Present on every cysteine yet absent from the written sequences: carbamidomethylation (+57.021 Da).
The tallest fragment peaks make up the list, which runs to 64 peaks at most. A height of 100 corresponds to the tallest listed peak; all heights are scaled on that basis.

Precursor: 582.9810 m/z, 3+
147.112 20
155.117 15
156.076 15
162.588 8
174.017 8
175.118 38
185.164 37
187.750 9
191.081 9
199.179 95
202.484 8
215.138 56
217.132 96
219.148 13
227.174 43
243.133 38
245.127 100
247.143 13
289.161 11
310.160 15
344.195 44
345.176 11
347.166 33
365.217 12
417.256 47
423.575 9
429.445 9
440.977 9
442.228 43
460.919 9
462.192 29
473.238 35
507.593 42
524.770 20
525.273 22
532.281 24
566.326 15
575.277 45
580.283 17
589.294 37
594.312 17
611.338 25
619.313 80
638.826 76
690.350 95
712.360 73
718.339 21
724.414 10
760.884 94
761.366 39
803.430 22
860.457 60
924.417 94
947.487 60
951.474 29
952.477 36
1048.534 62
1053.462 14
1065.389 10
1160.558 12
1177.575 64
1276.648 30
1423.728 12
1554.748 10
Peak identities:
| m/z | ion |
|---|---|
| 147.11 | y1 |
| 199.18 | a2 |
| 217.13 | int. PF-CO |
| 219.15 | int. FV-CO |
| 227.17 | b2 |
| 245.13 | int. PF |
| 247.14 | int. FV |
| 310.16 | y5^2 |
| 344.20 | int. PFV |
| 417.26 | y3 |
| 473.24 | int. PFVE |
| 507.59 | y14^3 |
| 524.77 | y10^2 |
| 525.27 | y10^2 13C |
| 532.28 | y4 |
| 580.28 | y11-H2O^2 |
| 589.29 | y11^2 |
| 619.31 | y5 |
| 638.83 | y12^2 |
| 690.35 | y6 |
| 712.36 | y13^2 |
| 760.88 | y14^2 |
| 803.43 | y7 |
| 860.46 | y8 |
| 947.49 | y9 |
| 1048.53 | y10 |
| 1160.56 | y11-NH3 |
| 1177.58 | y11 |
| 1276.65 | y12 |
Suggested sequence: ILPFVETSGLASDNRK - firm
Modifications: none
Formula: C77H127N21O25
Theoretical neutral mass: 1745.9312 Da
Share of listed intensity explained: 64%
Backbone bonds with an ion: 13 of 15
Protein match: 1-acyl-sn-glycerol-3-phosphate acyltransferase (Fjoh_0989, A5FLA3)
Probable co-eluting peptide: IEYWIDGDR/2 at m/z 583.77, with y1 175.12, b2 243.13, y3 347.17, y4 462.19, y5 575.28, y7 924.42, y8 1053.46

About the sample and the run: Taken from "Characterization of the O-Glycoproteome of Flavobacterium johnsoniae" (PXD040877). The biological source of the sample is Flavobacterium johnsoniae UW101. Conditions of this sample: strain: UW101; material: soluble fraction; extract: SDS-PAGE gel bands, trypsin digest. Digestion of the proteins employed trypsin. Measurements were performed with Orbitrap Fusion Lumos as the instrument.